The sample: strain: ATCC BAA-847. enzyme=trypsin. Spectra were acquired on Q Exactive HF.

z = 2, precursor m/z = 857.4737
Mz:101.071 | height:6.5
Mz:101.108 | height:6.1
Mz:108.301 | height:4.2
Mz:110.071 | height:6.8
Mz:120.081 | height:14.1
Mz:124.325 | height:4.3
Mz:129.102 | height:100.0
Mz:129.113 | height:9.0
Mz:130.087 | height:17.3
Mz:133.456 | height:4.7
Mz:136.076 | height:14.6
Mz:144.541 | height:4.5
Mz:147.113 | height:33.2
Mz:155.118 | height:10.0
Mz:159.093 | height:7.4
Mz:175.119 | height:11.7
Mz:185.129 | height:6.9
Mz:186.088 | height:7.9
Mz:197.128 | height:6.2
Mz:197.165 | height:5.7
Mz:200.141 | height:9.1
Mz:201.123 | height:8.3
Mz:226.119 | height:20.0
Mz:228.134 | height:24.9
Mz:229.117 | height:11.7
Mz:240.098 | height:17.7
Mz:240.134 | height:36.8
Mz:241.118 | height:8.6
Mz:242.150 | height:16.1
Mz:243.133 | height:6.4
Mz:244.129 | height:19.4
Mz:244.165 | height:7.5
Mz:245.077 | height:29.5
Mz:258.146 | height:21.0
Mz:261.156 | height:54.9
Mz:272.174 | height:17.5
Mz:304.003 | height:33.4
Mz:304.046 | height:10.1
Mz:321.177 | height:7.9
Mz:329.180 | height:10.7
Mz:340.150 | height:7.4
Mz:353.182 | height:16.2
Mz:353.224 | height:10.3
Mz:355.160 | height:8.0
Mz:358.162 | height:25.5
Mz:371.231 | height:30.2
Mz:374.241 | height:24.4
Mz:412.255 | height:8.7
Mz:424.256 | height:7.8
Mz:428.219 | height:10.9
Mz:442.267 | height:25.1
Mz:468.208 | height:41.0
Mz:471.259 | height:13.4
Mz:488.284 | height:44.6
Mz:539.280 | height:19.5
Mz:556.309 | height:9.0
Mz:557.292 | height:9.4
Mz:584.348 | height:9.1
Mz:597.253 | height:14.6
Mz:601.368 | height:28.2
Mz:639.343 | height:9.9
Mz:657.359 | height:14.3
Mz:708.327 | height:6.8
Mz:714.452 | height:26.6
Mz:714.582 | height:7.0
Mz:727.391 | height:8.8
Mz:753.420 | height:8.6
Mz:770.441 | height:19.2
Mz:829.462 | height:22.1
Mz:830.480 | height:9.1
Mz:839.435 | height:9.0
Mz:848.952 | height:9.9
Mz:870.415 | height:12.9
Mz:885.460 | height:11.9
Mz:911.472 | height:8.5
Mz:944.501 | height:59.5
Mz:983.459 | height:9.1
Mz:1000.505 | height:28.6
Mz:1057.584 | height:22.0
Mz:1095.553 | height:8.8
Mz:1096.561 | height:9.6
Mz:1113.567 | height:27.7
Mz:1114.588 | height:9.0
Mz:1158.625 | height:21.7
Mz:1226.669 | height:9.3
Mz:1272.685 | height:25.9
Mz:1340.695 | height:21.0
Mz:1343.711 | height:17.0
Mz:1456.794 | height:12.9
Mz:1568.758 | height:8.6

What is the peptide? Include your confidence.
KEIANTLN[Deamidated]DILNLNK
Match probability: 98%

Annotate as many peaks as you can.
129.102 (y1-H2O+); 944.501 (y8+); 261.156 (y2+); 488.284 (y4+); 240.134 (b2-H2O+); 147.113 (y1+); 371.231 (b3+); 1000.505 (b9+); 601.368 (y5+); 1113.567 (b10+); 714.452 (y6+); 1272.685 (y11+); 442.267 (b4+); 228.134 (internal LN); 374.241 (y3+); 829.462 (y7+); 1057.584 (y9+); 1158.625 (y10+); 1340.695 (b12+); 258.146 (b2+); 539.280 (b5-NH3+); 244.129 (y2-NH3+); 770.441 (b7+); 130.087 (y1-NH3+); 1343.711 (y12+); 657.359 (b6+); 471.259 (y4-NH3+); 1456.794 (y13+); 885.460 (b8+); 229.117 (internal LN[Deamidated]); 329.180 (internal NTL); 353.224 (b3-H2O+); 848.952 (precursor-NH3++); 639.343 (b6-H2O+); 1096.561 (b10-NH3+); 557.292 (b10++); 1226.669 (b11+); 200.141 (internal LN-CO); 584.348 (y5-NH3+); 983.459 (b9-NH3+); 556.309 (b5+); 1095.553 (b10-H2O+); 727.391 (b13++); 753.420 (b7-NH3+); 241.118 (b2-NH3+); 201.123 (internal LN[Deamidated]-CO); 186.088 (internal AN); 424.256 (b4-H2O+); 185.129 (internal IA); 243.133 (internal EI); 101.108 (a1+)

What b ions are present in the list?
b2, b3, b4, b5, b6, b7, b8, b9, b10, b11, b12 and b13.

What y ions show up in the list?
y1, y2, y3, y4, y5, y6, y7, y8, y9, y10, y11, y12 and y13.